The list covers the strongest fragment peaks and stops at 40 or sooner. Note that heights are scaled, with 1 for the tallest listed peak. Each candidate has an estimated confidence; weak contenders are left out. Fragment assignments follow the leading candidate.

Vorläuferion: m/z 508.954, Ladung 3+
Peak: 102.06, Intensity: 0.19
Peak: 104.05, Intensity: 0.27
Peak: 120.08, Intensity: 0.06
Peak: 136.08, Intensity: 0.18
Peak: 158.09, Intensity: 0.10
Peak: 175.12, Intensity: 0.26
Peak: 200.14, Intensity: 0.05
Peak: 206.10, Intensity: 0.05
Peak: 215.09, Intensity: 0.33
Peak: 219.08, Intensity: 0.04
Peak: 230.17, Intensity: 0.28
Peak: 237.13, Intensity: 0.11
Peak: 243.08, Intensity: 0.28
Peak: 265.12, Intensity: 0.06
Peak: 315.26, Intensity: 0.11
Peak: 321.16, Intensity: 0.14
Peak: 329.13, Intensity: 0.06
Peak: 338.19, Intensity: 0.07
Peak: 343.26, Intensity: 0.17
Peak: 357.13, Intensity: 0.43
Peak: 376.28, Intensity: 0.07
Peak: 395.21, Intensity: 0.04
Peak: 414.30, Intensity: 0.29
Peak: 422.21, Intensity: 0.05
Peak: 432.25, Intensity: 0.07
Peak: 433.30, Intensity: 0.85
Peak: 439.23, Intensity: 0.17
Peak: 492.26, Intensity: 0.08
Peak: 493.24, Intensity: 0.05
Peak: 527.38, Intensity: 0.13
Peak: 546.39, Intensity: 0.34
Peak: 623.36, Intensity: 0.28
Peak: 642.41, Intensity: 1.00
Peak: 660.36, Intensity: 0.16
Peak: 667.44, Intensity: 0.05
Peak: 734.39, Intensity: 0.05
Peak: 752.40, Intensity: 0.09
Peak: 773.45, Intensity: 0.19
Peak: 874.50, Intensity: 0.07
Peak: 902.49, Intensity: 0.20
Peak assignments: 175.12 -> y1 +R, 338.19 -> y2 +Y, 439.23 -> y3 +T, 623.36 -> y5 +IA, 752.40 -> y6 +E, 343.26 -> b1 +[TMT6plex]-L, 414.30 -> b2 +A, 527.38 -> b3 +L, 642.41 -> b4 +D, 773.45 -> b5 +M, 902.49 -> b6 +E, 158.09 -> y1-NH3, 321.16 -> y2-NH3, 422.21 -> y3-NH3, 492.26 -> y4-H2O, 493.24 -> y4-NH3, 734.39 -> y6-H2O, 315.26 -> a1, 874.50 -> a6, 237.13 -> internal TY-CO, 265.12 -> internal TY, 102.06 -> immonium E, 104.05 -> immonium M, 136.08 -> immonium Y, 230.17 -> tag ion
Possible identities:
1. [TMT6plex]-LALDMEIATYR, probability 99%
Calculated mass: 1523.8221 Da
Intensity explained: 61%
Precursor neutral mass: 1523.840 Da

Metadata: Sample conditions: organism: Mus musculus; material: skin; treatment: vehicle (propylene glycol, ethanol, water); time: 1 week; fraction: 4. Protein digestion was performed with trypsin. For these measurements the instrument was Q Exactive and fragmentation was done by HCD.